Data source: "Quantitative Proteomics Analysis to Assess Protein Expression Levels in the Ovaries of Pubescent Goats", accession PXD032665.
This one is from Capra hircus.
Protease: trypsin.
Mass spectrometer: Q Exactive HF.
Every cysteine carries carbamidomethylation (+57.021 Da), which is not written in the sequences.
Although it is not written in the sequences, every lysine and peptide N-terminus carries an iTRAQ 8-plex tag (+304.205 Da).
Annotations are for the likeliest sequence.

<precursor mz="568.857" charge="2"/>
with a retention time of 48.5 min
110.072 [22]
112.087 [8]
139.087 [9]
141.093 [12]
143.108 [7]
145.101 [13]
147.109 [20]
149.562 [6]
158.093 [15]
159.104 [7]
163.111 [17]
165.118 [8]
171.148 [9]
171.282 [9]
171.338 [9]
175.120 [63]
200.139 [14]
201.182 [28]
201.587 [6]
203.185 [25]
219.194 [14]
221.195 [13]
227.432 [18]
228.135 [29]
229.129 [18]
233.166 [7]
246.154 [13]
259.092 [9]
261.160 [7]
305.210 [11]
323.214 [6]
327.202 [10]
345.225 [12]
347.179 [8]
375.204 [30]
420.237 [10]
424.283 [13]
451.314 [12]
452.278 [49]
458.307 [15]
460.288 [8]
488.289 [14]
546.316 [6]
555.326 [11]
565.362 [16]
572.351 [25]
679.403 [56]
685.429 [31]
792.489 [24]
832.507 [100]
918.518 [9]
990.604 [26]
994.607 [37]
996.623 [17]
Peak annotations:
Imm-R-NH3	112.09
y1-NH3	158.09
y1	175.12
y2-NH3	229.13
y2	246.15
whole tag	305.21
int. NLV	327.20
y3	345.23
a1	424.28
b1	452.28
y4	458.31
y5-NH3	555.33
b2	565.36
y5	572.35
b3	679.40
y6	685.43
b4	792.49
Ranked matches:
#1 FINLVAR [confident]
Theoretical neutral mass: 1135.7020 Da
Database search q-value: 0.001
Precursor neutral mass: 1135.699 Da
Residues the ladder does not order: none